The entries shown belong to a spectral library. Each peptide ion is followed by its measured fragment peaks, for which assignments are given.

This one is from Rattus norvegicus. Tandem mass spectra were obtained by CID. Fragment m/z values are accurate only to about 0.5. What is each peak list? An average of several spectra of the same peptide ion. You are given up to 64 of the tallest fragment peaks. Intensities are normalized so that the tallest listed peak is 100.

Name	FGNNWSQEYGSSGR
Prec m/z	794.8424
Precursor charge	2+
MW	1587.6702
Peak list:
[246.20,77]
[247.10,7]
[319.20,13] <b3+ or y3+>
[344.20,5]
[406.30,12] <y4+>
[416.30,6] <b4-NH3+>
[433.20,6] <b4+>
[463.30,56] <y5+>
[464.40,10] <y5+ isotope>
[513.40,6]
[530.40,18]
[531.40,5]
[550.30,6]
[557.40,9]
[558.30,6]
[574.30,7]
[585.30,16]
[586.30,6]
[602.30,24] <b5-NH3+>
[603.40,12] <b5-NH3+ isotope>
[619.30,18] <b5+>
[620.40,6] <b5+ isotope>
[621.40,8]
[626.40,54] <y6+>
[627.40,17] <y6+ isotope>
[684.50,5]
[689.40,9] <b6-NH3+>
[693.10,5] <y12++>
[721.50,6] <y13++>
[734.50,6]
[751.50,96]
[752.50,38]
[755.50,38] <y7+>
[756.50,13] <y7+ isotope>
[760.50,11]
[761.50,7]
[768.40,6]
[769.20,10]
[777.40,84]
[778.50,91]
[779.60,16]
[786.30,61] <prec-H2O++>
[787.10,11]
[817.40,8] <b7-NH3+>
[883.50,26] <y8+>
[884.50,10] <y8+ isotope>
[929.50,7]
[945.60,5] <b8-H2O+>
[946.50,18] <b8-NH3+>
[947.50,8] <b8-NH3+ isotope>
[952.60,6] <y9-H2O+>
[963.50,7] <b8+>
[970.60,100] <y9+>
[971.50,47] <y9+ isotope>
[972.60,11]
[1092.50,8]
[1109.50,16] <b9-NH3+>
[1110.50,10] <b9-NH3+ isotope>
[1126.50,8] <b9+>
[1156.60,25] <y10+>
[1157.60,14] <y10+ isotope>
[1253.60,6]
[1270.60,13] <y11+ or b11+>
[1271.70,9]
ID confidence: high, 99%